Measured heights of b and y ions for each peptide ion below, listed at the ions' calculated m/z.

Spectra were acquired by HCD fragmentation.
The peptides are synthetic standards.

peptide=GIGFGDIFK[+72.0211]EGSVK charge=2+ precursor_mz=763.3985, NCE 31
> Ion at 147.113, int. 64 = y1
> Ion at 171.113, int. 96 = b2
> Ion at 228.134, int. 100 = b3
> Ion at 333.213, int. 6 = y3
> Ion at 375.203, int. 3 = b4
> Ion at 390.235, int. 62 = y4
> Ion at 519.277, int. 42 = y5
> Ion at 547.251, int. 9 = b6
> Ion at 660.335, int. 9 = b7
> Ion at 719.393, int. 55 = y6
> Ion at 866.462, int. 92 = y7
> Ion at 979.546, int. 16 = y8
> Ion at 1094.573, int. 10 = y9
> Ion at 1151.594, int. 68 = y10
> Ion at 1355.684, int. 22 = y12

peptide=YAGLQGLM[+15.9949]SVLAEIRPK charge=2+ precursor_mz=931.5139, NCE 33
> Ion at 147.113, int. 43 = y1
> Ion at 235.108, int. 42 = b2
> Ion at 244.166, int. 17 = y2
> Ion at 292.129, int. 100 = b3
> Ion at 400.267, int. 20 = y3
> Ion at 405.213, int. 19 = b4
> Ion at 513.351, int. 48 = y4
> Ion at 533.272, int. 13 = b5
> Ion at 642.393, int. 29 = y5
> Ion at 713.430, int. 52 = y6
> Ion at 814.464, int. 12 = y15^2
> Ion at 826.515, int. 93 = y7
> Ion at 925.583, int. 33 = y8
> Ion at 1012.615, int. 87 = y9
> Ion at 1159.650, int. 38 = y10
> Ion at 1329.756, int. 74 = y12
> Ion at 1457.814, int. 32 = y13

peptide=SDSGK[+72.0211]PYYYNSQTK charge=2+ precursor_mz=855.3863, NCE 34
> Ion at 147.113, int. 4 = y1
> Ion at 203.066, int. 8 = b2
> Ion at 248.160, int. 4 = y2
> Ion at 290.098, int. 8 = b3
> Ion at 347.120, int. 5 = b4
> Ion at 376.219, int. 4 = y3
> Ion at 463.251, int. 12 = y4
> Ion at 547.236, int. 9 = b5
> Ion at 577.294, int. 15 = y5
> Ion at 582.272, int. 4 = y9^2
> Ion at 731.810, int. 3 = b12^2
> Ion at 740.357, int. 21 = y6
> Ion at 903.421, int. 19 = y7
> Ion at 1066.484, int. 11 = y8
> Ion at 1163.537, int. 100 = y9